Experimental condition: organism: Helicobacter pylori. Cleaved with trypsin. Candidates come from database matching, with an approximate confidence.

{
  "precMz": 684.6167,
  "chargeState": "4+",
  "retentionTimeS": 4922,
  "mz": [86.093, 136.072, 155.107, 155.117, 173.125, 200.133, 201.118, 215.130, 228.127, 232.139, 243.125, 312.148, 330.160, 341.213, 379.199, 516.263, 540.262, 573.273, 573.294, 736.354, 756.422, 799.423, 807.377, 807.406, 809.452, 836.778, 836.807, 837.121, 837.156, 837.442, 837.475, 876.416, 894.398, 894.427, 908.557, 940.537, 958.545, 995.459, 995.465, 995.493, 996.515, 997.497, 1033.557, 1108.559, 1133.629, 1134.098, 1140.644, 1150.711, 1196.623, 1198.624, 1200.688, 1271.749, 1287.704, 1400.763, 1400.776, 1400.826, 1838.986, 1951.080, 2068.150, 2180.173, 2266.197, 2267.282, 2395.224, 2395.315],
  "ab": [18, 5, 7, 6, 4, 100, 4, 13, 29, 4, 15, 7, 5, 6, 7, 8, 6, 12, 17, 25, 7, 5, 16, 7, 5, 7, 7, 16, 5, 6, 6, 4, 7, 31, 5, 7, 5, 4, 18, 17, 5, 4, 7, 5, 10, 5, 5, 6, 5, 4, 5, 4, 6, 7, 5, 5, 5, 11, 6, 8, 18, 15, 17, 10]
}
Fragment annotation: 200.133 (a2), 228.127 (b2), 232.139 (y2), 330.160 (int(IES)), 341.213 (b3), 379.199 (y3), 516.263 (y4), 573.294 (y5), 736.354 (y6), 807.377 (y7), 836.778 (y22^3+), 837.121 (y22^3+ iso1), 837.442 (y22^3+ iso2), 876.416 (y8-H2O), 894.427 (y8), 995.465 (y9), 1033.557 (y18^2+), 1108.559 (y10), 1133.629 (y20^2+), 1951.080 (y17), 2266.197 (y20), 2395.224 (y21)
Peptide call: [Carbamidomethyl]-GIIESLDLLRPIYSLTSAYGHFGR
Probability: 70%
Next best: other (30%)